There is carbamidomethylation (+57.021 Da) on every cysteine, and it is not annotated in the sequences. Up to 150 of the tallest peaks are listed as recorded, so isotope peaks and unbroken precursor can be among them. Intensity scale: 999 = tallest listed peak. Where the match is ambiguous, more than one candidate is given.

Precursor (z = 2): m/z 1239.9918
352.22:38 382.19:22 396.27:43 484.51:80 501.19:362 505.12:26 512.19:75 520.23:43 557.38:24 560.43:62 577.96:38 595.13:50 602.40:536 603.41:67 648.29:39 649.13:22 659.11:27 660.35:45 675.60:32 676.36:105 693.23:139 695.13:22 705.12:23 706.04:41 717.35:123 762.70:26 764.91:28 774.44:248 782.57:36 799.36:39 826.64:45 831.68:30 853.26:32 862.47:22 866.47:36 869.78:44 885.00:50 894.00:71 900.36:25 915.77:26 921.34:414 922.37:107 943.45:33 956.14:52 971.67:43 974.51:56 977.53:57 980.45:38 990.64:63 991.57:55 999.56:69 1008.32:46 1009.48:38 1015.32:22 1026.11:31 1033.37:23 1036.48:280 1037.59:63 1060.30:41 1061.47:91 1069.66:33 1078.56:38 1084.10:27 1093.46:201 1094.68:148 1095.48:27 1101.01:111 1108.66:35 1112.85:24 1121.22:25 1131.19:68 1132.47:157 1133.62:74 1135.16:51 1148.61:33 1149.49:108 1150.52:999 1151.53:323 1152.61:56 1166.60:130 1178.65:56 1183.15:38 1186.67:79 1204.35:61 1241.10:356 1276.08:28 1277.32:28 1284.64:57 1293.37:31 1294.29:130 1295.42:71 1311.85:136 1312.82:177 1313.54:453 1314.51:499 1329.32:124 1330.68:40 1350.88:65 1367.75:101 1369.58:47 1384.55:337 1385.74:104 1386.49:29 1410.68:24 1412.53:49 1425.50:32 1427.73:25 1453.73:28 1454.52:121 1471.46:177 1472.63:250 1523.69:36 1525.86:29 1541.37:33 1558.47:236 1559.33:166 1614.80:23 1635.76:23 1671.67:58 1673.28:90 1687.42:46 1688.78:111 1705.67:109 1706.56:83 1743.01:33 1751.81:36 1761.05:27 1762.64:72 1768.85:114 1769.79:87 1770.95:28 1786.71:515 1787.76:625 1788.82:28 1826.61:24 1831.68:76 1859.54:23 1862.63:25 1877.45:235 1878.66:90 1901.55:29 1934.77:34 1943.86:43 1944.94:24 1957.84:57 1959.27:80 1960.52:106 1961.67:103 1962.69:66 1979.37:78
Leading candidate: YDENGNPW[+31.9898]SAYGGDFGDTPNDR, probability 90%
Mods: dioxidation on W8 | Theoretical neutral mass: 2477.9632 Da | Precursor mass error: +2.3 ppm | Backbone bonds with an ion: 14 of 21 | Source protein: Beta-galactosidase (lacZ, P00722) | Location: 579-600 | Stretches of unproven order: Y1-D2, E3-N4, G5-N6, P7-W8, P19-R22
Ion assignments: y11 (1150.52), y16 isotope (1787.76), y5 (602.40), y16 (1786.71), y12 (1313.54), y8 (921.34), y4 (501.19), y13 (1384.55), y11 isotope (1151.53), y9 (1036.48), y7 (774.44), b14 (1558.47), b17 (1877.45), y10 (1093.46), y14 (1471.46), b14 isotope (1559.33), y11-H2O (1132.47), b6 (693.23), b10 (1166.60), b11 (1329.32), y6 (717.35), y14-NH3 (1454.52), y16-H2O (1768.85), y20++ (1101.01), b15 (1705.67), b10-NH3 (1149.49), y8 isotope (922.37), b18-H2O (1960.52), b6-NH3 (676.36), y13 isotope (1385.74), y16-H2O isotope (1769.79), b15 isotope (1706.56), y11-H2O isotope (1133.62), b16 (1762.64), y5 isotope (603.41), y9 isotope (1037.59), y15-H2O (1671.67), y18 (1957.84), b8 (1008.32), a8 (980.45), b8 isotope (1009.48), b13-H2O (1425.50), b12 (1386.49), b4-NH3 (505.12)

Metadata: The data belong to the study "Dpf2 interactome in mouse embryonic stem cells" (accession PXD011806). Taxon: Mus musculus. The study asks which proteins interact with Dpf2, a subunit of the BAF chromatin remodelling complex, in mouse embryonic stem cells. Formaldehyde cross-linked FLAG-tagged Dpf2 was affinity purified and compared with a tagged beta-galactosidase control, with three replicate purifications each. Conditions of this sample: strain: E14; material: embryonic stem cells; extract: formaldehyde cross-linked FLAG affinity purification eluate, all gel bands. Protease for the digest: trypsin. Instrument: LTQ Orbitrap Velos; fragmentation: CID. Low-resolution MS/MS; allow 0.5 m/z on fragment masses.